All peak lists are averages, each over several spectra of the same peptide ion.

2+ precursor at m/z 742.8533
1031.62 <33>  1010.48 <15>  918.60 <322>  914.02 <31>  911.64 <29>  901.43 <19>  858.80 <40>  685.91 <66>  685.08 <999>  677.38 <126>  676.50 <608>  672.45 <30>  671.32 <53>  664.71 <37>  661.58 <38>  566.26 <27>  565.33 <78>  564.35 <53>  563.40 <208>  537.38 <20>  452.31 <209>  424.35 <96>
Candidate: QS[+79.9663]ASIIELQNSSK
P(correct): 60%
Close rivals: QSAS[+79.9663]IIELQNSSK, 30%
Ions assigned, taking the likeliest candidate:
m/z 676.50: y6
m/z 918.60: y8
m/z 563.40: y5
m/z 677.38: y6 M+1
m/z 564.35: y5 M+1
m/z 1031.62: y9

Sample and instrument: Sample organism: Plasmodium falciparum. Fragmented by CID. Expect fragment mass errors of up to 0.5 m/z.